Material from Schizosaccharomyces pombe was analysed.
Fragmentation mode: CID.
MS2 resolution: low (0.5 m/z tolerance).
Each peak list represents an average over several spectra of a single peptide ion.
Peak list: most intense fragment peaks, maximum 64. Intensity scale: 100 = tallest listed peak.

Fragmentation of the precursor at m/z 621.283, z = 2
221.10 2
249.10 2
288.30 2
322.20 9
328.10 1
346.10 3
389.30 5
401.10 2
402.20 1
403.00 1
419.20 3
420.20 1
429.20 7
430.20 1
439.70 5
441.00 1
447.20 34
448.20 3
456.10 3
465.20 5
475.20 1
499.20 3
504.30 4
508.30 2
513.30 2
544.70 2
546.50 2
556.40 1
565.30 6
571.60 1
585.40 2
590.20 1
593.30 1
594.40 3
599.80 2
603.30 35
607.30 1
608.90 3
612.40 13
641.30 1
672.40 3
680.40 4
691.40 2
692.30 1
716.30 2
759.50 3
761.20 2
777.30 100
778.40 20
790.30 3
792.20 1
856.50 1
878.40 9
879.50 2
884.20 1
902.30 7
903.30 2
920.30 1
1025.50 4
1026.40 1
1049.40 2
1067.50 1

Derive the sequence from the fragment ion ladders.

With a charge of 2+, the precursor at m/z 621.283 amounts to 1240.551 Da as a neutral molecule.

y-ion ladder, read starting at the C-terminus, from H2O plus a proton (19.018):
y2 322.20: +303.18 = a mass that would fit F + R, or M(+15.99) + R
y3 508.30: +186.10 = W
y4 565.30: +57.00 = G
y5 680.40: +115.10 = D
y6 777.30: +96.90 = P
y7 878.40: +101.10 = T
y8 1025.50: +147.10 = F
From the end of the y ladder to the whole peptide (MH+): 216.06 = a mass that would fit C + L/I, or D + T, or E + S

b-ion series, N-terminus onward, starting at 1.007 (a proton):
b? 465.20: +464.19 = a gap of unknown composition
b? 1067.50: +602.30 = a gap of unknown composition
(MH+ - H2O) less the final b ion: 156.05 = R

Joining the ladders at b 1067.50 and y 322.20: 147.13 = F

Sequence with mass gaps: [gap 216.06]FTPDGWFR.

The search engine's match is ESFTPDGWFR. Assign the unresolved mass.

- ES: calculated 216.075, observed 216.06
The peptide's calculated mass is 1240.551 Da.

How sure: very strong, 99%
Fragment matches:
322.20,y2 +FR
508.30,y3 +W
565.30,y4 +G
680.40,y5 +D
777.30,y6 +P
389.30,y6^2
878.40,y7 +T
439.70,y7^2
1025.50,y8 +F
513.30,y8^2
465.20,b4
1067.50,b9
759.50,y6-H2O
504.30,y8-H2O^2
346.10,b3-H2O
447.20,b4-H2O
902.30,b8-H2O
1049.40,b9-H2O
612.40,precursor-H2O^2
778.40,y6 iso1
879.50,y7 iso1
903.30,b8-H2O iso1
1026.40,y8 iso1